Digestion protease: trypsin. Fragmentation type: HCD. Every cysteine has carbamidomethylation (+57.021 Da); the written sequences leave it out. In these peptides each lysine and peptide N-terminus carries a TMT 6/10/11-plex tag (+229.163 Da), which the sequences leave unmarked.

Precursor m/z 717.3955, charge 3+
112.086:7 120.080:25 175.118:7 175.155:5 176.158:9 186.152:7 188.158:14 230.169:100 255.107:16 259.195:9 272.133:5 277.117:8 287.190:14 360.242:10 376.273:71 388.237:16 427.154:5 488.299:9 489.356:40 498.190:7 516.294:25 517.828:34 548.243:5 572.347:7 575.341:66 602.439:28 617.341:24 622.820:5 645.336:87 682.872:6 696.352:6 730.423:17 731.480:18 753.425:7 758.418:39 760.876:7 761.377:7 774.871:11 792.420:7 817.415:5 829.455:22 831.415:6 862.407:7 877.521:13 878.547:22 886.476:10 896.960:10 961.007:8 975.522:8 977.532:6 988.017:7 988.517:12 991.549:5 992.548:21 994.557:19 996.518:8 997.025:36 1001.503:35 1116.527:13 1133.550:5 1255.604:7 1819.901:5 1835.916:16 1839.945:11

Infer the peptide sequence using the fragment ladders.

A neutral mass of 2149.165 Da follows from the precursor at m/z 717.3955 with charge 3+.

y series, C-terminal end first, starting from the mass of water plus a proton (19.018):
y1 376.273: +357.255 = K(+229.16)
y2 489.356: +113.083 = L/I
y3 602.439: +113.083 = L/I
y4 731.480: +129.041 = E
y5 878.547: +147.067 = F
Beyond the last y ion, up to the whole peptide (MH+): 1271.62 = a gap that this step does not resolve

Series: b; read from: N-terminus; start: a proton (1.007):
b1 287.190: +286.183 = G with the terminal +229.16
b2 388.237: +101.047 = T
b3 516.294: +128.057 = Q
b4 645.336: +129.042 = E
b5 758.418: +113.082 = L/I
b6 829.455: +71.037 = A
b7 886.476: +57.021 = G
b8 1001.503: +115.027 = D
b9 1116.527: +115.024 = D

b 1116.527 plus y 878.547 differs from the neutral mass plus two protons by 156.11 = R

Peptide match GTQEIAGDDRFELIK; calc. mass 2149.178 Da. The masses do not tell L from I, so that choice is not read from the ladders.

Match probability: 0.99
Interpreted peaks:
- 230.169: tag ion
- 645.336: b4
- 376.273: y1
- 575.341: y7++
- 489.356: y2
- 758.418: b5
- 1001.503: b8
- 517.828: y6++
- 602.439: y3
- 120.080: imm. F
- 516.294: b3
- 617.341: a4
- 878.547: y5
- 829.455: b6
- 731.480: y4
- 730.423: a5
- 388.237: b2
- 287.190: b1
- 1116.527: b9
- 774.871: b12++
- 360.242: a2
- 886.476: b7
- 259.195: a1
- 488.299: a3
- 277.117: int FE
- 1255.604: b10-NH3
- 753.425: y11++
- 112.086: imm. R-NH3
- 831.415: b13++
- 548.243: int DRFE
- 272.133: int DR